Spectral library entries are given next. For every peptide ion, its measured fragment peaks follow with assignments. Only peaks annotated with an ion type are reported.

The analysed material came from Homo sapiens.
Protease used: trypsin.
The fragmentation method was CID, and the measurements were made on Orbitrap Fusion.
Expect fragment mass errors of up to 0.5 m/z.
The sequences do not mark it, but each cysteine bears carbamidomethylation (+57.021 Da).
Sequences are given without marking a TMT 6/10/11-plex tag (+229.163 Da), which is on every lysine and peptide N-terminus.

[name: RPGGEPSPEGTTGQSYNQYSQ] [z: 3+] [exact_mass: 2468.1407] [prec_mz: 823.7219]
Peak m/z	abundance %	Annotation
363.87	8	b5^2
379.18	2	y3-18
397.18	4	y3
455.98	26	b7^2
569.09	29	b9^2
639.26	11	y5 or b11-18^2
648.15	29	b11^2
698.78	29	b12^2
782.03	3	b14-18^2
791.18	62	b14^2
916.18	46	b16^2
964.11	2	b17-18^2
973.16	18	b17^2
1037.23	50	b18^2
1109.88	16	b19-18^2
1118.91	100	b19^2
1153.12	8	b20-18^2
1162.46	55	b20^2
1559.68	4	y14
1560.71	4	y14 13C
END
Confidence: 0.99

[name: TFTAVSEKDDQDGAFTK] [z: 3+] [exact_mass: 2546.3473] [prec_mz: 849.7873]
Peak m/z	abundance %	Annotation
331.27	4	b1
376.24	9	y1
477.32	7	y2
579.23	7	b3
624.34	7	y3
650.42	9	b4
695.37	4	y4
719.46	41	b9^2
749.36	12	b5
750.26	4	b5 13C
752.38	61	y5
777.35	45	b10^2
791.88	19	y10^2
836.31	6	b6
840.75	12	b11^2
867.25	7	y6
889.46	11	b12-18^2
898.50	100	b12^2
900.11	20	y12^2
947.34	4	b7-18
962.32	14	b14^2
965.24	6	b7
984.99	12	y14^2
995.28	25	y7
996.27	10	y7 13C
1035.98	11	b15^2 or y15^2
1086.45	9	b16^2
1108.92	19	y16^2
1110.23	14	y8
END
Confidence: 0.99